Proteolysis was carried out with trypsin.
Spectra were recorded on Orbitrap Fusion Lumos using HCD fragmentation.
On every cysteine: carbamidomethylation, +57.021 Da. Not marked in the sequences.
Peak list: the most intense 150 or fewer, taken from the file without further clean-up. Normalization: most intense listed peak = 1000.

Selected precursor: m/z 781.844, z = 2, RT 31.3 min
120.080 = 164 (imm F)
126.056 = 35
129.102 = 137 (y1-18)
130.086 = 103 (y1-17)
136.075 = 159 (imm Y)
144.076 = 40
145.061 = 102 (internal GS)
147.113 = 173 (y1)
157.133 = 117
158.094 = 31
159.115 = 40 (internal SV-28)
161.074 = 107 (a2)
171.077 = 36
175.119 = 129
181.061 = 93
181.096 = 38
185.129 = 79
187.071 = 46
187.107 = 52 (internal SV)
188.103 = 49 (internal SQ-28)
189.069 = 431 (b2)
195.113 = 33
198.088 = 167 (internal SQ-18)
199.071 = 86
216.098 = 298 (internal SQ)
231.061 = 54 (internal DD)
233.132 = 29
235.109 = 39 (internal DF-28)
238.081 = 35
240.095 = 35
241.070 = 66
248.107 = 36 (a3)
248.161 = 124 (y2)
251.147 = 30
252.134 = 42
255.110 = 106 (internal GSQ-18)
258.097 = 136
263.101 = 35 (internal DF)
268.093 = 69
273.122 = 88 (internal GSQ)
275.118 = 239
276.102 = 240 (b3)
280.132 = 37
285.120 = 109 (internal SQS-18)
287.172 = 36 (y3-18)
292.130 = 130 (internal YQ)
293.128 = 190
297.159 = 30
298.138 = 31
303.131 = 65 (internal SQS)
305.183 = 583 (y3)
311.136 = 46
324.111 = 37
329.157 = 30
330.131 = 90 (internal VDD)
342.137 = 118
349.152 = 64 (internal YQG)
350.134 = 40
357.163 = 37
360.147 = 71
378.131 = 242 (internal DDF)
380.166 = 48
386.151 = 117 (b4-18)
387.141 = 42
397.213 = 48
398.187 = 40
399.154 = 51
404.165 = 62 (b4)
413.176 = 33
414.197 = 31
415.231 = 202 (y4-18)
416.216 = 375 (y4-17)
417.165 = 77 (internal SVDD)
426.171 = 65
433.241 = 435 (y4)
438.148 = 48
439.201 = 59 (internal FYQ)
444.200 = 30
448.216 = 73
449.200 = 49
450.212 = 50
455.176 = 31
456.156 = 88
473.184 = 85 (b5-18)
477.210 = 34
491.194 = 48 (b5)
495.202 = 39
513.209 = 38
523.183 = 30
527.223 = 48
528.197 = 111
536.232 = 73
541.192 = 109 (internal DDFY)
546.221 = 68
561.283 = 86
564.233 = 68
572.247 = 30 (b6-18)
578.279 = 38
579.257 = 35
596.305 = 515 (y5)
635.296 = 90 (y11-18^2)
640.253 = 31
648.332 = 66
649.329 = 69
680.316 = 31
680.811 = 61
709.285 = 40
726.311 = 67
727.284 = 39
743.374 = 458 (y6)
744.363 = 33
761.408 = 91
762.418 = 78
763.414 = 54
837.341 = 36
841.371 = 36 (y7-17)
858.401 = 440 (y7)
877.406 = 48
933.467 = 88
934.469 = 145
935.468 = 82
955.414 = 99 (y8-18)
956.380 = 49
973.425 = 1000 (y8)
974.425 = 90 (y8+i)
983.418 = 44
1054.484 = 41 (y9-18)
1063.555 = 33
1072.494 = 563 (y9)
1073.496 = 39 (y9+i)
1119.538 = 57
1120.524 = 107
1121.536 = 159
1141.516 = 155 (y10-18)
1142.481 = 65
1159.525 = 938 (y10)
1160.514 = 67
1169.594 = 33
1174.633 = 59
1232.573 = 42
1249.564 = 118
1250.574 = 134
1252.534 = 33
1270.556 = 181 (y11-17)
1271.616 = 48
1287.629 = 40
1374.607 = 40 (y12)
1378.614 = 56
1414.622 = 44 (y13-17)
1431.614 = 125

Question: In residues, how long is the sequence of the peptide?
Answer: Residue count: 14.

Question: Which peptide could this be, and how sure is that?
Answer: MGSQSVDDFYQGTK [very high]